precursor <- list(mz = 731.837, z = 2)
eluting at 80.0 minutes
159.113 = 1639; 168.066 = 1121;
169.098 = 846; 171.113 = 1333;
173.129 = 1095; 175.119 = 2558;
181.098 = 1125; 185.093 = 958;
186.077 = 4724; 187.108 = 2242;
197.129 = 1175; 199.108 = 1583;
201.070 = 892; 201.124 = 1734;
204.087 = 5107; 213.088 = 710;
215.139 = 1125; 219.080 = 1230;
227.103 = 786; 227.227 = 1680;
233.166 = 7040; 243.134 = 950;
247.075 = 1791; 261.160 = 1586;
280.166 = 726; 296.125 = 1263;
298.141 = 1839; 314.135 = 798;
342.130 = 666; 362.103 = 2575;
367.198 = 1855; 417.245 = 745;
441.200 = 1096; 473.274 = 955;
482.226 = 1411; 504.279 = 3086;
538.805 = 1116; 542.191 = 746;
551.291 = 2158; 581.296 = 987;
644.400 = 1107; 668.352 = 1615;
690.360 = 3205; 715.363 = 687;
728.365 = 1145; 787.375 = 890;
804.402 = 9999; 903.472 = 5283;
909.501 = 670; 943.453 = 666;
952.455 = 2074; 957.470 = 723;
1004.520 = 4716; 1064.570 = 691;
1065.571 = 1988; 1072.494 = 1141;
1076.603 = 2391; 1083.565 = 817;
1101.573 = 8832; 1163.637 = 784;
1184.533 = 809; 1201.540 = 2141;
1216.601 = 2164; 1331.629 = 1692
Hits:
  MDDPTVNWSLER | 99%
Calculated mass: 1461.6558 Da; Share of listed intensity explained: 53%; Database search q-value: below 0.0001; Protein match: G1 to S phase transition 1 (gspt1l, Q7T358); Protein positions: 300-311; Observed mass: 1461.659 Da
Annotated peaks:
171.113 → int PT-28
173.129 → int TV-28
175.119 → y1
181.098 → int PT-18
185.093 → int DP-28
199.108 → int PT
201.124 → int TV
213.088 → int DP
215.139 → int LE-28
219.080 → a2
243.134 → int LE
247.075 → b2
296.125 → int DPT-18
314.135 → int DPT
362.103 → b3
417.245 → y3
504.279 → y4
542.191 → b5-18
551.291 → y9^2
690.360 → y5
787.375 → y6-17
804.402 → y6
903.472 → y7
1004.520 → y8
1083.565 → y9-18
1101.573 → y9
1216.601 → y10
1331.629 → y11

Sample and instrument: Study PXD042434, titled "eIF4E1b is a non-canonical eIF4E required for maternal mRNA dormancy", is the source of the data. Taxonomy: Danio rerio. The study asks how the germline-specific cap-binding protein eIF4E1b stores and represses maternal mRNAs in zebrafish. Interaction partners were identified by anti-GFP immunoprecipitation with mass spectrometry from oocytes and embryos expressing GFP-tagged eIF4E1b or eIF4E1c, with wild-type lysates as bead controls. TMT proteomics of embryo stages and proteomics of mutant gonads were also performed. Enzyme: trypsin. Fragmentation | HCD.